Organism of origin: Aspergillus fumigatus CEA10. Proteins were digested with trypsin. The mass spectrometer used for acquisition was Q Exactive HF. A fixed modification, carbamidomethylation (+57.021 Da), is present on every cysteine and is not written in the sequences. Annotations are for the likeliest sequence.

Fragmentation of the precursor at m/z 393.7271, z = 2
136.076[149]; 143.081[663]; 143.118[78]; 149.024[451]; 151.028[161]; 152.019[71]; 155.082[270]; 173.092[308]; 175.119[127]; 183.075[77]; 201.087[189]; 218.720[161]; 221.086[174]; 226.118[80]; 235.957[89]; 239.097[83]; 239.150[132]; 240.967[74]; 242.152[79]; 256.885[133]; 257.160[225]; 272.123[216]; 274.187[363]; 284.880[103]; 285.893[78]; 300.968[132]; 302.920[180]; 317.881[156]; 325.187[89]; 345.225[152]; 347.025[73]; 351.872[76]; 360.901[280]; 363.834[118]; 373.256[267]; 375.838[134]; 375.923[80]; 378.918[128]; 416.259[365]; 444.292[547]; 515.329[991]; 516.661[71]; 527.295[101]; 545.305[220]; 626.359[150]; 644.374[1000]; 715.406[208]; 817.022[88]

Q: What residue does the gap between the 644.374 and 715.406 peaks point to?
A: They sit 71.032 apart, and that matches alanine (A) (residue mass 71.037).

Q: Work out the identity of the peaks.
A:
274.187: y2 +RV
373.256: y3 +V
444.292: y4 +A
515.329: y5 +A
644.374: y6 +E
715.406: y7 +A
143.081: b2 +AA
272.123: b3 +E
257.160: y2-NH3
626.359: y6-H2O
173.092: int AE-CO
183.075: int AE-H2O
201.087: int AE
242.152: int AAV

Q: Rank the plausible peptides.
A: AAEAAVRV 99%